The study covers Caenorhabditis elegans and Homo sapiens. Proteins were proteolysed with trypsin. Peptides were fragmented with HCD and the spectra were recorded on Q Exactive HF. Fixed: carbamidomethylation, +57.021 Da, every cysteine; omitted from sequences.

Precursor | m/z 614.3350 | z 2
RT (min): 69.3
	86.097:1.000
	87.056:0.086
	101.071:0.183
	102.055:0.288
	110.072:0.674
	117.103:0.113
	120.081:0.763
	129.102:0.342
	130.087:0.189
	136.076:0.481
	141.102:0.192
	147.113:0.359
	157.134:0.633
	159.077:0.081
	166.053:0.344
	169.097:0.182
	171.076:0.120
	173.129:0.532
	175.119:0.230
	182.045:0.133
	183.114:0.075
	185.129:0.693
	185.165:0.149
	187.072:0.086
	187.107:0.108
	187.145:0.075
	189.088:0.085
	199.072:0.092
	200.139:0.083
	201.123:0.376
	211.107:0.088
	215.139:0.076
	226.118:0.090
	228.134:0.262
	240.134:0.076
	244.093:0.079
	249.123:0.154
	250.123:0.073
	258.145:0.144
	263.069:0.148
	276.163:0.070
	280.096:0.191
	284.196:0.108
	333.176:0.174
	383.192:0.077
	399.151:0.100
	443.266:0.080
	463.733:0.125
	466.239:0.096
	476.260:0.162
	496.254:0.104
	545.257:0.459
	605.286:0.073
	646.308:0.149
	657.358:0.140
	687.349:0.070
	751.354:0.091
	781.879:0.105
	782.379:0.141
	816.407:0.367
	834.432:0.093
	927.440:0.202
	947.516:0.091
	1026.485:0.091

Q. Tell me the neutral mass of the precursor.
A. That works out to 1226.655 Da: (m/z − 1.00728) × 2.

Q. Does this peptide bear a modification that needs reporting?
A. None.

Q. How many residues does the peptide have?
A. It contains 12 residues.

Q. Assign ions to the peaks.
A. 147.113 [y1 +K], 333.176 [y3 +GE], 545.257 [y5 +PD], 646.308 [y6 +T], 816.407 [y8 +GL], 185.129 [b2 +AI], 284.196 [b3 +V], 129.102 [y1-H2O], 130.087 [y1-NH3], 258.145 [y2-H2O], 927.440 [y9-NH3], 463.733 [y9-H2O^2], 157.134 [a2], 399.151 [PDGE internal], 86.097 [imm. L/I], 101.071 [imm. Q], 102.055 [imm. E]

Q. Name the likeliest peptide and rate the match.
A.
- AIVQGLTPDGEK (0.99)

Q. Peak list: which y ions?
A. y1, y3, y5, y6 and y8.

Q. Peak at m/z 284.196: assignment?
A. m/z 284.196 is labelled b3, which refers to the first 3 residues (AIV), charge 1+.